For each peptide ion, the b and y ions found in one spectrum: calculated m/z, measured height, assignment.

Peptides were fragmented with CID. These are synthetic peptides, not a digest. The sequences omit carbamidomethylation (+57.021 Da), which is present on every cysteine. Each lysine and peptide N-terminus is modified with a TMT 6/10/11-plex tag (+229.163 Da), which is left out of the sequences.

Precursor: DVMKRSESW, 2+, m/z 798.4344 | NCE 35
345.197	12	b1
444.266	3	b2
466.786	4	b4(2+)
511.285	2	y6(2+)
544.836	11	b5(2+)
575.306	5	b3
576.805	3	y7(2+)
588.352	6	b6(2+)
626.339	100	y8(2+)
652.873	41	b7(2+)
664.305	5	y5
696.389	29	b8(2+)
932.564	4	b4
1021.563	4	y6
1152.603	5	y7
1251.672	13	y8

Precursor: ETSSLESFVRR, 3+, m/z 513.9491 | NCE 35
175.119	21	y1
215.648	2	y3(2+)
289.182	5	y4(2+)
331.220	7	y2
332.698	92	y5(2+)
359.213	8	b1
397.219	7	y6(2+)
430.288	9	y3
453.761	5	y7(2+)
460.260	5	b2
497.277	8	y8(2+)
540.793	3	y9(2+)
547.292	7	b3
577.357	6	y4
591.317	26	y10(2+)
634.325	45	b4
664.389	11	y5
683.364	100	b10(2+)
747.409	27	b5
793.432	4	y6
876.451	37	b6
963.483	5	b7
1110.552	2	b8
1209.620	2	b9

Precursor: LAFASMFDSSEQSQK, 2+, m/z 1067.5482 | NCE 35
343.254	15	b1
376.276	15	y1
414.291	24	b2
504.334	8	y2
561.360	34	b3
591.366	14	y3
632.397	32	b4
719.425	48	y4
751.853	1	y11(2+)
848.468	8	y5
850.469	20	b6
935.500	11	y6
997.538	23	b7
1022.532	100	y7
1112.565	88	b8
1137.558	27	y8
1199.597	7	b9
1284.627	32	y9
1286.629	7	b10
1415.667	28	y10
1502.699	37	y11
1543.730	10	b12
1573.737	22	y12
1630.762	5	b13
1720.805	16	y13
1758.821	5	b14
1791.842	16	y14

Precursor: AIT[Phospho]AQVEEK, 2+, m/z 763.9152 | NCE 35
301.207	15	b1
376.276	17	y1
414.291	19	b2
505.318	20	y2
595.305	3	b3
634.361	23	y3
666.343	5	b4
733.429	27	y4
794.401	13	b5
861.488	20	y5
893.469	10	b6
932.525	100	y6
1022.512	9	b7
1113.539	5	y7
1151.555	8	b8
1226.623	3	y8

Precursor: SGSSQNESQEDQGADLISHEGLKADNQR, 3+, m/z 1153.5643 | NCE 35
417.220	26	y3
461.256	3	b3
532.247	4	y4
548.288	2	b4
565.828	15	y8(2+)
603.284	6	y5
630.349	2	y9(2+)
676.346	5	b5
698.878	5	y10(2+)
742.394	21	y11(2+)
790.389	9	b6
798.936	8	y12(2+)
855.478	96	y13(2+)
912.992	8	y14(2+)
919.432	25	b7
948.510	3	y15(2+)
960.542	9	y6
977.021	15	y16(2+)
1006.464	7	b8
1041.051	55	y17(2+)
1073.626	4	y7
1098.564	9	y18(2+)
1100.501	13	b19(2+)
1130.648	27	y8
1134.522	6	b9
1163.085	2	y19(2+)
1165.022	10	b20(2+)
1193.533	5	b21(2+)
1227.115	1	y20(2+)
1250.075	4	b22(2+)
1259.691	11	y9
1263.565	16	b10
1270.631	20	y21(2+)
1378.592	88	b11
1392.173	4	y23(2+)
1396.749	8	y10
1428.704	9	b23(2+)
1464.223	5	b24(2+)
1483.781	18	y11
1499.719	6	y25(2+)
1506.651	12	b12
1521.736	100	b25(2+)
1543.235	1	y26(2+)
1563.672	6	b13
1571.745	9	y27(2+)
1578.758	6	b26(2+)
1596.865	4	y12
1634.709	18	b14
1642.787	26	b27(2+)
1709.950	4	y13
1749.736	42	b15
1824.977	2	y14
1862.820	5	b16
1953.035	1	y16
1975.904	8	b17

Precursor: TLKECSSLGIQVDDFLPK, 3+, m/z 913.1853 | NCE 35
331.218	1	b1
367.244	11	y4(2+)
376.276	23	y1
401.284	1	b3(2+)
444.302	2	b2
465.805	3	b4(2+)
473.328	88	y2
545.820	5	b5(2+)
586.413	15	y3
589.336	5	b6(2+)
632.852	18	b7(2+)
652.377	2	y9(2+)
680.887	9	y10(2+)
689.394	34	b8(2+)
717.905	67	b9(2+)
733.481	42	y4
737.429	1	y11(2+)
774.447	57	b10(2+)
801.560	6	b3
824.461	11	y13(2+)
838.476	58	b11(2+)
848.508	26	y5
888.010	48	b12(2+)
904.477	2	y14(2+)
930.602	5	b4
945.524	38	b13(2+)
963.535	35	y6
1003.037	94	b14(2+)
1062.603	33	y7
1076.572	65	b15(2+)
1090.633	2	b5
1133.114	100	b16(2+)
1147.627	6	y16(2+)
1177.665	3	b6
1181.640	17	b17(2+)
1190.662	19	y8
1204.169	3	y17(2+)
1264.697	6	b7
1303.746	3	y9
1360.767	8	y10
1377.781	6	b8
1434.803	5	b9
1547.887	6	b10
1560.883	1	y12

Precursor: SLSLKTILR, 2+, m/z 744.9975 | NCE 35
288.203	5	y2
317.202	28	b1
401.287	7	y3
430.286	20	b2
486.842	17	y6(2+)
494.334	13	b5(2+)
502.335	15	y4
517.318	23	b3
530.358	12	y7(2+)
544.858	52	b6(2+)
586.900	38	y8(2+)
601.400	95	b7(2+)
630.402	15	b4
657.942	100	b8(2+)
859.593	20	y5
972.677	20	y6
987.660	16	b5
1059.709	44	y7
1088.708	13	b6
1172.793	22	y8
1201.792	19	b7
1314.876	57	b8

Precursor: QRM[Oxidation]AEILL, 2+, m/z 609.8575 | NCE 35
245.186	7	y2
358.229	5	b1
431.247	51	y7(2+)
487.768	77	b6(2+)
514.330	5	b2
544.310	100	b7(2+)
732.402	1	b4
861.445	9	b5
974.529	14	b6
1087.613	2	b7

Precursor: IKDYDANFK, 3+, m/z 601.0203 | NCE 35
343.254	2	b1
350.760	4	b2(2+)
376.276	10	y1
408.273	100	b3(2+)
489.805	9	b4(2+)
523.344	8	y2
547.318	95	b5(2+)
551.274	1	y7(2+)
582.837	8	b6(2+)
637.387	8	y3
639.858	12	b7(2+)
708.424	47	y4
713.393	8	b8(2+)
729.903	10	y8(2+)
815.539	5	b3
823.451	59	y5
986.514	23	y6
1093.629	3	b5
1101.541	1	y7

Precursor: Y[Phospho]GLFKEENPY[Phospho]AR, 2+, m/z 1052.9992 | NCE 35
473.200	16	b1
489.186	7	y3
530.221	6	b2
586.238	100	y4
638.841	2	b6(2+)
643.305	11	b3
700.281	61	y5
703.362	4	b7(2+)
731.850	18	y9(2+)
760.384	15	b8(2+)
788.392	3	y10(2+)
790.374	16	b4
808.910	12	b9(2+)
816.903	4	y11(2+)
829.324	10	y6
930.425	10	b10(2+)
958.367	16	y7
965.943	22	b11(2+)
1147.632	28	b5
1276.674	39	b6
1315.625	7	y8
1405.717	63	b7
1462.693	8	y9
1519.760	79	b8
1575.777	4	y10
1616.813	5	b9
1632.798	8	y11
1859.842	7	b10
1930.879	16	b11